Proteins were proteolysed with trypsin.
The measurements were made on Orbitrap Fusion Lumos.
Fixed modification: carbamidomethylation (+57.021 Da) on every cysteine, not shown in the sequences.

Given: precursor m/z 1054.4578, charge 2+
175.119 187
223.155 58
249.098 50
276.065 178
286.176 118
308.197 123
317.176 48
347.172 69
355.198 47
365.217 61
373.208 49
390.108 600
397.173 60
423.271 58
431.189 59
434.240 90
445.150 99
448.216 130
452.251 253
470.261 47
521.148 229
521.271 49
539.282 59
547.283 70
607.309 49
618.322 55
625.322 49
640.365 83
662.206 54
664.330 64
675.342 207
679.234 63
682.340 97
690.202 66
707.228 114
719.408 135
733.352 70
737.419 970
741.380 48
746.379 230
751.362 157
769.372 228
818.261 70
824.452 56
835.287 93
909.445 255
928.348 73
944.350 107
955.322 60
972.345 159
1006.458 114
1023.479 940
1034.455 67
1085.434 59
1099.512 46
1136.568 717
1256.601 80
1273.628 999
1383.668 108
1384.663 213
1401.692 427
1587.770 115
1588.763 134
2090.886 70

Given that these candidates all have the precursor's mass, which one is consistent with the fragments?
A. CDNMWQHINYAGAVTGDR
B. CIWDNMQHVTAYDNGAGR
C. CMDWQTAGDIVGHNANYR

CDNMWQHINYAGAVTGDR (A).

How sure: very strong, 99%
Labelled peaks:
175.119 y1
276.065 b2
390.108 b3
431.189 y4-NH3
448.216 y4
521.148 b4
547.283 y5
618.322 y6
675.342 y7
679.234 a5
690.202 b5-NH3
707.228 b5
746.379 y8
818.261 b6-NH3
835.287 b6
909.445 y9
944.350 a7
955.322 b7-NH3
972.345 b7
1006.458 y10-NH3
1023.479 y10
1085.434 b8
1136.568 y11
1256.601 y12-NH3
1273.628 y12
1383.668 y13-H2O
1384.663 y13-NH3
1401.692 y13
1587.770 y14
1588.763 y14+i